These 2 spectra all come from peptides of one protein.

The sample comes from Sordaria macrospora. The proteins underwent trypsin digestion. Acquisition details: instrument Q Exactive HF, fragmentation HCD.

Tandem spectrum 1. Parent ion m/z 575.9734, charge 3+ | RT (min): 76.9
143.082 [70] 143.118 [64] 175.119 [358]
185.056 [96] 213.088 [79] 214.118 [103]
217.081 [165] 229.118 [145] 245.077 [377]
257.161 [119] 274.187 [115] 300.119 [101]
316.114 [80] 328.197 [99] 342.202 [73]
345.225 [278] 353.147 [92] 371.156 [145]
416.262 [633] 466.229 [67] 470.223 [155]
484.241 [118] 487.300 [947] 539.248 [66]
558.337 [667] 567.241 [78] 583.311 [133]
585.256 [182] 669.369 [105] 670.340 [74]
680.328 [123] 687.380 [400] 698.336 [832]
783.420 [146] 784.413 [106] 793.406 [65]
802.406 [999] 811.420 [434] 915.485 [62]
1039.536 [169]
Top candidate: LPDSAVDLIDEAAAAVR
Assignment confidence: 98%
Next best: nothing close
Labelled peaks:
m/z 175.119: y1
m/z 274.187: y2
m/z 345.225: y3
m/z 416.262: y4
m/z 487.300: y5
m/z 558.337: y6
m/z 687.380: y7
m/z 802.406: y8
m/z 915.485: y9
m/z 484.241: b5
m/z 583.311: b6
m/z 698.336: b7
m/z 811.420: b8
m/z 1039.536: b10
m/z 257.161: y2-NH3
m/z 328.197: y3-NH3
m/z 669.369: y7-H2O
m/z 466.229: b5-H2O
m/z 680.328: b7-H2O
m/z 793.406: b8-H2O
m/z 670.340: a7
m/z 143.082: internal AA
m/z 213.088: internal PD
m/z 214.118: internal AAA
m/z 217.081: internal DE-CO
m/z 229.118: internal DL
m/z 245.077: internal DE
m/z 300.119: internal PDS
m/z 316.114: internal DEA
m/z 342.202: internal DLI
m/z 371.156: internal PDSA
m/z 470.223: internal PDSAV
m/z 585.256: internal PDSAVD

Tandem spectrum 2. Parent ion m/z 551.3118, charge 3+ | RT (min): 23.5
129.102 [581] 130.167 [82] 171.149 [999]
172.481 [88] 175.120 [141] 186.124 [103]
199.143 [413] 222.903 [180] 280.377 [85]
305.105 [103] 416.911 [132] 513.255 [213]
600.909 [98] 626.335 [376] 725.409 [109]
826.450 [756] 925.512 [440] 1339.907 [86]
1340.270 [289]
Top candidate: VVLDDGKVTVLSNHR
Assignment confidence: 99%
Next best: nothing close
Labelled peaks:
m/z 175.120: y1
m/z 513.255: y4
m/z 626.335: y5
m/z 725.409: y6
m/z 826.450: y7
m/z 925.512: y8
m/z 199.143: b2
m/z 171.149: a2
m/z 186.124: internal GK

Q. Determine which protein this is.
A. Clp R domain-containing protein (SMACR_08097, A0A8S8ZQW4).

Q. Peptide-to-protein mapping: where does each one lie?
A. LPDSAVDLIDEAAAAVR (405-421), VVLDDGKVTVLSNHR (880-894).

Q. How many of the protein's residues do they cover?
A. 3%, that is 32 of 926 residues.